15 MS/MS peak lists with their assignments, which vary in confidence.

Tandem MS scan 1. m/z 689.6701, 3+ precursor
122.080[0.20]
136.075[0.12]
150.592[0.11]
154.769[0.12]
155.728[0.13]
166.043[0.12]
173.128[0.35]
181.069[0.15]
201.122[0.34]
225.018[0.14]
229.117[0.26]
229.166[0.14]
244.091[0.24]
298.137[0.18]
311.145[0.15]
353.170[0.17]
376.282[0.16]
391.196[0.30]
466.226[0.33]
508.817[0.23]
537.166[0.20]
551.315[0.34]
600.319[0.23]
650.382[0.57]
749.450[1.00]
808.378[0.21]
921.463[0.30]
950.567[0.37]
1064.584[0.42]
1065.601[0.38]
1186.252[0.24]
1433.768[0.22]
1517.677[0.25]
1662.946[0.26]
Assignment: EVAGDM[+15.9949]ITDVVLDQVFGDK
Estimated probability: 0.60
Runners-up: nothing close
Peak identities: a2 at 201.122, b2 at 229.117, y4 at 466.226, y7 at 808.378, y8 at 921.463

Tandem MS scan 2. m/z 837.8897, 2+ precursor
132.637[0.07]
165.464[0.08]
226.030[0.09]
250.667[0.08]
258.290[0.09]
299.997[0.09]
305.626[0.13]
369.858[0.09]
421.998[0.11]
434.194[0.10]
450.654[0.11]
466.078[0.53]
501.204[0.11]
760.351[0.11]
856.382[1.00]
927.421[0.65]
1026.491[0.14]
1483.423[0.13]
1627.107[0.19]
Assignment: TPSSEFVAPSPGNNDR
Estimated probability: 0.60
Runners-up: nothing close
Peak identities: y4-NH3 at 501.204, y8 at 856.382, y9 at 927.421, y10 at 1026.491

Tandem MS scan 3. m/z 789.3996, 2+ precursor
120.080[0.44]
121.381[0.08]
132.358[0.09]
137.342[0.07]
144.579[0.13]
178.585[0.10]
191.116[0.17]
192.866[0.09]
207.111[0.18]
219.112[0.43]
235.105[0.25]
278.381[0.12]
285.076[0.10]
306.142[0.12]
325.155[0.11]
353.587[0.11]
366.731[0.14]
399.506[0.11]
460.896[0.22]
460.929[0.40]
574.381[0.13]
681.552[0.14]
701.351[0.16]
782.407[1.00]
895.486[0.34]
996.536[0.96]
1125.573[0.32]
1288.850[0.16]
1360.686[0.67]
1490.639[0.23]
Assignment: FASFETIVEMIYK
Estimated probability: 0.99
Runners-up: nothing close
Theoretical neutral mass: 1576.7847 Da
Peak identities: immonium F at 120.080, a2 at 191.116, int. SF-CO at 207.111, b2 at 219.112, int. SF at 235.105, b3 at 306.142, y6 at 782.407, y7 at 895.486, y8 at 996.536, y9 at 1125.573

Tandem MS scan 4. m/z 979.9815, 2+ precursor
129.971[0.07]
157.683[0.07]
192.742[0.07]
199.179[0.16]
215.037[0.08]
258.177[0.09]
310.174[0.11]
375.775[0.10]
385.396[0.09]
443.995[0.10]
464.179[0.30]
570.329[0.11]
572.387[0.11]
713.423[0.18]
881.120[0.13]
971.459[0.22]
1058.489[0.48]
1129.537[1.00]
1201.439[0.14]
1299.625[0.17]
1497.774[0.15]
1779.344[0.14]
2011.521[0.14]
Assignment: LLSSDGSGIASSTVASSEYK
Estimated probability: 0.90
Runners-up: nothing close
Theoretical neutral mass: 1957.9480 Da
Peak identities: a2 at 199.179, y2 at 310.174, y9 at 971.459, y10 at 1058.489, y11 at 1129.537, y13 at 1299.625

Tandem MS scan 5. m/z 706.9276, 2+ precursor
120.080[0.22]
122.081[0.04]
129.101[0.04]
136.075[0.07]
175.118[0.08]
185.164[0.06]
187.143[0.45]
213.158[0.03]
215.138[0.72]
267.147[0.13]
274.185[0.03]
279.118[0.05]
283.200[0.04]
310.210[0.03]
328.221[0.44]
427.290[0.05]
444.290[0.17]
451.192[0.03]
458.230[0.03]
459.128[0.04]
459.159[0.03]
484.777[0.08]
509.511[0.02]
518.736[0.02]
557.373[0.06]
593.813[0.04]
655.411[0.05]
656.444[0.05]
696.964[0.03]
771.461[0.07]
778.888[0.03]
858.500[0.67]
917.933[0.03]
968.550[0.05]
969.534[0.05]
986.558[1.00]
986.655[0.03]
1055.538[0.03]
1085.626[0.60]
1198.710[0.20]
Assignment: TLLVQSDVIGLVR
Estimated probability: 0.99
Runners-up: nothing close
Theoretical neutral mass: 1411.8399 Da
Peak identities: y1 at 175.118, int. LV-CO at 185.164, a2 at 187.143, int. LV at 213.158, b2 at 215.138, y2 at 274.185, b3-H2O at 310.210, b3 at 328.221, b4 at 427.290, y4 at 444.290, y9-H2O^2+ at 484.777, y5 at 557.373, y6 at 656.444, y7 at 771.461, y8 at 858.500, y9-H2O at 968.550, y9-NH3 at 969.534, y9 at 986.558, y10 at 1085.626, y11 at 1198.710

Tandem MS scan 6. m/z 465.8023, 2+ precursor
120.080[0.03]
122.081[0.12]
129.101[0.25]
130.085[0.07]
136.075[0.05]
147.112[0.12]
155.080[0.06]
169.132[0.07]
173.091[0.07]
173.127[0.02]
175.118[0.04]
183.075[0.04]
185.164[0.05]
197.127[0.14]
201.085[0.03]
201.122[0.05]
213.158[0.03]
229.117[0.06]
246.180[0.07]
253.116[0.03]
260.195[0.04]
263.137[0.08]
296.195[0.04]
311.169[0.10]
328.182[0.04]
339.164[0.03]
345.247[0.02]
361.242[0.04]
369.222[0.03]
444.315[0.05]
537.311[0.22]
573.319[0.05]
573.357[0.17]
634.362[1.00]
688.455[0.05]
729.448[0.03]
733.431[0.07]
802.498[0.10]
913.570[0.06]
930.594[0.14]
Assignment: KNTLITIK
Estimated probability: 0.90
Runners-up: nothing close
Theoretical neutral mass: 929.5910 Da
Peak identities: y1-H2O at 129.101, y1-NH3 at 130.085, y1 at 147.112, y2 at 260.195, y3 at 361.242, y6 at 688.455, y7 at 802.498, precursor at 930.594

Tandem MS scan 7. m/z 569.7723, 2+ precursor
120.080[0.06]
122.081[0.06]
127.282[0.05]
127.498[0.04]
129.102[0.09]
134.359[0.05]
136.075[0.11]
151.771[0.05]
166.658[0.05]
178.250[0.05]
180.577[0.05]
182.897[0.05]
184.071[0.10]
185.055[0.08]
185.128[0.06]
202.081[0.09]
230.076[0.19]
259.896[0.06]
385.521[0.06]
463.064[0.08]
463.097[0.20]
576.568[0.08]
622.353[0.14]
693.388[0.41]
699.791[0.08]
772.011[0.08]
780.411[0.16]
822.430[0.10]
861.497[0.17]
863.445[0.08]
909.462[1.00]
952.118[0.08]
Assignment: NDSEASQFLK
Estimated probability: 0.90
Runners-up: nothing close
Theoretical neutral mass: 1137.5302 Da
Peak identities: immonium F at 120.080, y1-H2O at 129.102, a2 at 202.081, b2 at 230.076, y5 at 622.353, y6 at 693.388, y7 at 822.430, y8 at 909.462

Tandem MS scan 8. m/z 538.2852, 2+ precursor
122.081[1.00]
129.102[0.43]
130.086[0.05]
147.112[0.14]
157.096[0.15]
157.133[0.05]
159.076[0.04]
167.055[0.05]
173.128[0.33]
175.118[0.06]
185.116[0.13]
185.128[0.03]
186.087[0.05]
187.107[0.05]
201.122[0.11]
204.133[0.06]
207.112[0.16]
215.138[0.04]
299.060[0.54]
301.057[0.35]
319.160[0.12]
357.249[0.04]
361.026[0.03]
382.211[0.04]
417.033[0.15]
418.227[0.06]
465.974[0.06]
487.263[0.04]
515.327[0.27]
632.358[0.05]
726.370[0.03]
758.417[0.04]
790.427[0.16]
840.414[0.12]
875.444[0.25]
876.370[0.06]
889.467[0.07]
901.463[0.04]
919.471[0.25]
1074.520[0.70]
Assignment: GVEGTTLVDGK
Estimated probability: 0.99
Runners-up: nothing close
Theoretical neutral mass: 1074.5557 Da
Peak identities: a2 at 129.102, y1-NH3 at 130.086, y1 at 147.112, b2 at 157.096, y2-NH3 at 187.107, y2 at 204.133, y3 at 319.160, y4 at 418.227, y6 at 632.358, y8 at 790.427, y9-H2O at 901.463, y9 at 919.471

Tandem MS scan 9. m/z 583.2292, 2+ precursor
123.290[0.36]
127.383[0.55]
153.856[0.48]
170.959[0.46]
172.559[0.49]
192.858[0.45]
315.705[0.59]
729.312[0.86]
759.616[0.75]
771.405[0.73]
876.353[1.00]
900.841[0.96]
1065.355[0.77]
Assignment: DSSM[+15.9949]GGYMSSK
Estimated probability: 0.60
Runners-up: nothing close
Peak identities: y7 at 729.312, y8 at 876.353

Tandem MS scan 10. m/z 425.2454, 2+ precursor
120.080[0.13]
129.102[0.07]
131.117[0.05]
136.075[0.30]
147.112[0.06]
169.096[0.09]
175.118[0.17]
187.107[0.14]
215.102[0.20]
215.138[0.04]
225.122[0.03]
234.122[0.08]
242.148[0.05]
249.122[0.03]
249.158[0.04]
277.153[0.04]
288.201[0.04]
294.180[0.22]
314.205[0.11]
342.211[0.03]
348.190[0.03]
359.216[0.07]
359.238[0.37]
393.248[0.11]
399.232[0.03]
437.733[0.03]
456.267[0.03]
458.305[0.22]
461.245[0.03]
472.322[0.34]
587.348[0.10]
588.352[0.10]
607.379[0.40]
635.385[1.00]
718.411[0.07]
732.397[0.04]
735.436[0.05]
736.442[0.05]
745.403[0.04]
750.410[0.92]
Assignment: VDYLALR
Estimated probability: 0.99
Runners-up: nothing close
Theoretical neutral mass: 848.4756 Da
Peak identities: immonium Y at 136.075, y1 at 175.118, a2 at 187.107, b2 at 215.102, int. YL-CO at 249.158, int. YL at 277.153, y2 at 288.201, y3-NH3 at 342.211, int. YLA at 348.190, y3 at 359.238, y4 at 472.322, y5 at 635.385, y6-H2O at 732.397, y6 at 750.410

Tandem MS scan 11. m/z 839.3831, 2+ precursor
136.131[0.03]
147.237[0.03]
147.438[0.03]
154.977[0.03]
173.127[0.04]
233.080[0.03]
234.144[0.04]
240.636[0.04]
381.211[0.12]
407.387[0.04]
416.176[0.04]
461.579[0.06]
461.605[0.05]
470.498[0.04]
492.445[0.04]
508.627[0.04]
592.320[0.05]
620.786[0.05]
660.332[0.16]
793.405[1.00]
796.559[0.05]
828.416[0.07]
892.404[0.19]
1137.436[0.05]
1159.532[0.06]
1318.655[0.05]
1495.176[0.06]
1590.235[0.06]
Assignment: EDDPTNNVPDSIFSK
Estimated probability: 0.90
Runners-up: nothing close
Theoretical neutral mass: 1676.7530 Da
Peak identities: y2 at 234.144, y3 at 381.211, y7 at 793.405, y12 at 1318.655

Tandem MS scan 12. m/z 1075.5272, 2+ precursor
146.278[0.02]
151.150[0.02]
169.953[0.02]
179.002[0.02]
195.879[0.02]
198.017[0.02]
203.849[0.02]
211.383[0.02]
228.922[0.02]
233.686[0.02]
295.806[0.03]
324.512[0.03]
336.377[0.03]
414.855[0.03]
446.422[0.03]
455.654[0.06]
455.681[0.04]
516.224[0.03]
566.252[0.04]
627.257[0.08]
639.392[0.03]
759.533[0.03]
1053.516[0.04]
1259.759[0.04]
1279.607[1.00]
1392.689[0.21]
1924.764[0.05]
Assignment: IEGDETILPEPIQMDFFR
Estimated probability: 0.60
Runners-up: nothing close
Peak identities: b6-H2O at 627.257, y8 at 1053.516, y10 at 1279.607, y11 at 1392.689

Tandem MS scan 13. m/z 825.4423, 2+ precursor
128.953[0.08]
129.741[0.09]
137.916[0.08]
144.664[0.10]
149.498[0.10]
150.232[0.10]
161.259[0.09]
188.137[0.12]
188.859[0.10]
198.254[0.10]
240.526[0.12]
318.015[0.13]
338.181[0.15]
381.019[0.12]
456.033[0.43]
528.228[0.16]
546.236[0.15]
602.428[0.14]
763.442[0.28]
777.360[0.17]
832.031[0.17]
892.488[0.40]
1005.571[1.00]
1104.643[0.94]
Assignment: DTDTLVLEAQILYR
Estimated probability: 0.90
Runners-up: nothing close
Theoretical neutral mass: 1648.8672 Da
Peak identities: y2 at 338.181, b5-H2O at 528.228, b5 at 546.236, y6 at 763.442, y7 at 892.488, y8 at 1005.571, y9 at 1104.643

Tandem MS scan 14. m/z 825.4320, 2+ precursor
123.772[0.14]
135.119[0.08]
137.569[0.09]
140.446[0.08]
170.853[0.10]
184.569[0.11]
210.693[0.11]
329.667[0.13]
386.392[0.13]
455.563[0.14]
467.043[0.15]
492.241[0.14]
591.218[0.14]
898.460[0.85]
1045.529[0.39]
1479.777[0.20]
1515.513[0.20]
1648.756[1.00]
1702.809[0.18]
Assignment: IASGYIFPSTPSPNAK
Estimated probability: 0.60
Runners-up: nothing close
Peak identities: b5 at 492.241, y9 at 898.460, y10 at 1045.529

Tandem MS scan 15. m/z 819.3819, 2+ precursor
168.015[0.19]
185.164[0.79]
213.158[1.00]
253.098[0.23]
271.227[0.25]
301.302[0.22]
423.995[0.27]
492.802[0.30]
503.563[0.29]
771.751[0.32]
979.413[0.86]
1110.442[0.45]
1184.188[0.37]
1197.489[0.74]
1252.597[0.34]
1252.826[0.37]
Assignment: VLVESMDDTDADSLK
Estimated probability: 0.90
Runners-up: nothing close
Theoretical neutral mass: 1636.7502 Da
Peak identities: a2 at 185.164, b2 at 213.158, y9 at 979.413, y10 at 1110.442, y11 at 1197.489

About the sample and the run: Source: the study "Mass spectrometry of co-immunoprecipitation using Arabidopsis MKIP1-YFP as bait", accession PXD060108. The specimen is from Arabidopsis thaliana. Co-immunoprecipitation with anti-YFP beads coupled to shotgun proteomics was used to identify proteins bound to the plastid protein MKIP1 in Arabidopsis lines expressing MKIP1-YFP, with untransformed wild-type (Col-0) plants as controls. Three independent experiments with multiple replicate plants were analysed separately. Soluble leaf proteins immunoprecipitated with anti-YFP µMACS beads; TCA precipitation, microwave trypsin digestion, optional Phoenix cleanup; nanoAcquity C18 90-min gradient, Q Exactive DDA top12 HCD; MaxQuant. For digestion, trypsin was used. MS used: Q Exactive. Fragment m/z values are singly charged equivalents where a charge could be assigned, and as recorded otherwise.